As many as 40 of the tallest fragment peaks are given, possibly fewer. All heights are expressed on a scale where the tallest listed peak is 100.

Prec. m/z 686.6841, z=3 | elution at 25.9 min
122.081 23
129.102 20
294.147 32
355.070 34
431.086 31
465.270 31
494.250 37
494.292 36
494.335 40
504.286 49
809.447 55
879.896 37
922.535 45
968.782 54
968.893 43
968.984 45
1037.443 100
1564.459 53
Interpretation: DLKPQNLLVSDSDEPIM(+15.99)K
How sure: 0.90
Chemical formula: C88H148N22O32S | Error: -2.2 ppm | Bond coverage: 5 of 17 | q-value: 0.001
Labelled peaks: {"y(2)": 294.147, "y(4)": 504.286, "y(9)": 1037.443, "b(7)": 809.447, "b(8)": 922.535, "y(1)-H2O": 129.102}

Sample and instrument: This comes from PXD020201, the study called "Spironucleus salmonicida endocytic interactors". The specimen is from Spironucleus salmonicida. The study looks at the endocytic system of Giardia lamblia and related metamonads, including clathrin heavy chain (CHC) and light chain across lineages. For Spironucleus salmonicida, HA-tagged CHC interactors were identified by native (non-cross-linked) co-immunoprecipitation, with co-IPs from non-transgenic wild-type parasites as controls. Sample details: extract: native anti-HA co-immunoprecipitation eluate. Digestion of the proteins employed trypsin. Instrument used: Orbitrap Fusion Lumos.